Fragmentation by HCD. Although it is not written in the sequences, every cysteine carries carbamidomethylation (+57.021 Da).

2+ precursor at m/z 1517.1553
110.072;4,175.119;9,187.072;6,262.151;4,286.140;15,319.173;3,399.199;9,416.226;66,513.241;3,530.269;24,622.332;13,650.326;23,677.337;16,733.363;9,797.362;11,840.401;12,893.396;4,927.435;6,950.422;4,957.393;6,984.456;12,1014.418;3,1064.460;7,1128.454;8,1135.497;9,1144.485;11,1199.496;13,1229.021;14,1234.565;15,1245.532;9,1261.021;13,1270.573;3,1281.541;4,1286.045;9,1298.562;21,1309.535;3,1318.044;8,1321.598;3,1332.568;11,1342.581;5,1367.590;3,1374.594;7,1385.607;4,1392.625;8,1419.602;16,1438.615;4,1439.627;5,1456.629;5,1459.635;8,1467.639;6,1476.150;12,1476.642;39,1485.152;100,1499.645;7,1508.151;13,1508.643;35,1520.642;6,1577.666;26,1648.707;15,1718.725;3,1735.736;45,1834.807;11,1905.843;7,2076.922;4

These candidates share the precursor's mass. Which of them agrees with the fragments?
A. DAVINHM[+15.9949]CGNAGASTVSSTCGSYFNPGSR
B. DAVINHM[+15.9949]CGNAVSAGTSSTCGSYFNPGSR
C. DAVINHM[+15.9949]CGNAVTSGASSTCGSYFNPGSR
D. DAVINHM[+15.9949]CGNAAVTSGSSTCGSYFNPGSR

Best fit: B
Matching the b and y ions to the spectrum gives 29 for A, 36 for B, 31 for C and 30 for D.

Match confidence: very high, 99%
Fragment annotation: 1485.152 [parent-CH4SO++], 416.226 [y4], 1735.736 [y17], 1508.643 [parent-NH3++], 1577.666 [y15], 530.269 [y5], 650.326 [b6], 1298.562 [b12], 1419.602 [y13], 677.337 [y6], 1648.707 [y16], 1234.565 [b12-CH4SO], 286.140 [b3], 1229.021 [y24-CH4SO++], 1508.151 [parent-H2O++], 1261.021 [y24++], 622.332 [a6], 1199.496 [b11], 984.456 [y9], 840.401 [y7], 1332.568 [y12], 797.362 [b7], 1144.485 [y10], 1834.807 [y18], 1286.045 [y25-CH4SO++], 1135.497 [b11-CH4SO], 175.119 [y1], 399.199 [y4-NH3], 733.363 [b7-CH4SO], 1245.532 [y11], 1459.635 [y28++], 1318.044 [y25++], 1128.454 [b10], 1374.594 [y26++], 1905.843 [y19], 1064.460 [b10-CH4SO], 1520.642 [y14], 927.435 [y8], 187.072 [b2], 957.393 [b8], 1342.581 [y26-CH4SO++], 1439.627 [b14-H2O isotope], 1456.629 [b14], 1385.607 [b13], 1281.541 [b12-NH3], 893.396 [b8-CH4SO], 262.151 [y2], 1438.615 [b14-H2O], 2076.922 [y21], 950.422 [b9-CH4SO], 110.072 [H immonium], 1014.418 [b9], 1270.573 [a12], 1367.590 [b13-H2O], 1718.725 [y17-NH3], 1309.535 [b25++], 513.241 [y5-NH3], 1321.598 [b13-CH4SO], 319.173 [y3]